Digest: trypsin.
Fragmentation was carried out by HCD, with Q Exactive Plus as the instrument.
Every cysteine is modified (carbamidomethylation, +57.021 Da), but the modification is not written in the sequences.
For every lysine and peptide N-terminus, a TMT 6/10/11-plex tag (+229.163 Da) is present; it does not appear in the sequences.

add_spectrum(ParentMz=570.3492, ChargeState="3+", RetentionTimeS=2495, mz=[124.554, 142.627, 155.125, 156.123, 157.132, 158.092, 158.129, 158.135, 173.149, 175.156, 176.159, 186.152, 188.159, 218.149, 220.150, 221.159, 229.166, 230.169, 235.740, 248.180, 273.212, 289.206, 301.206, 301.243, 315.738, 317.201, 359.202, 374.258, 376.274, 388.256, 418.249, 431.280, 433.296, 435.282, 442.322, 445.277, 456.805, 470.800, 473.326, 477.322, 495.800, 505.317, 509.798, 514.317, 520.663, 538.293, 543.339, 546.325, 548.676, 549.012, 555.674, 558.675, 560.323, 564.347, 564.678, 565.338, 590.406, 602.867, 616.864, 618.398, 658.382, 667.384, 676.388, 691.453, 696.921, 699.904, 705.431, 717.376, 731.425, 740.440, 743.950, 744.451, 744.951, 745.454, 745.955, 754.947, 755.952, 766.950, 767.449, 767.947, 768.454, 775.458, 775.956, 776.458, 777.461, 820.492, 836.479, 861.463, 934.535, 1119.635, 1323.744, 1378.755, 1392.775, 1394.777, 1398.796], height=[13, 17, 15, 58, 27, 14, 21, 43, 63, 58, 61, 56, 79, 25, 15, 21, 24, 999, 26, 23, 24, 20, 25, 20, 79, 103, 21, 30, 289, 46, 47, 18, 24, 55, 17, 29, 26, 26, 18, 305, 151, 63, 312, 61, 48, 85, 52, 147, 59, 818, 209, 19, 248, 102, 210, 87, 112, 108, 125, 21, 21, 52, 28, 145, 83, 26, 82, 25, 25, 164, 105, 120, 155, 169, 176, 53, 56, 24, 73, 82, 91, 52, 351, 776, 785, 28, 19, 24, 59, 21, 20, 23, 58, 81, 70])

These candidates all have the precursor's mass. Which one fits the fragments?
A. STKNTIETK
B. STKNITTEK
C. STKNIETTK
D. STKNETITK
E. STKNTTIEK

Answer: D

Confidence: 99%
What each peak is: 376.274 [y1] | 477.322 [y2] | 590.406 [y3] | 691.453 [y4] | 820.492 [y5] | 934.535 [y6] | 696.921 [y8^2] | 317.201 [b1] | 418.249 [b2] | 388.256 [b3^2] | 445.277 [b4^2] | 509.798 [b5^2] | 1119.635 [b6] | 560.323 [b6^2] | 616.864 [b7^2] | 667.384 [b8^2] | 658.382 [b8-H2O^2] | 289.206 [a1] | 564.347 [parent-H2O^3] | 564.678 [parent-NH3^3] | 230.169 [cleaved tag]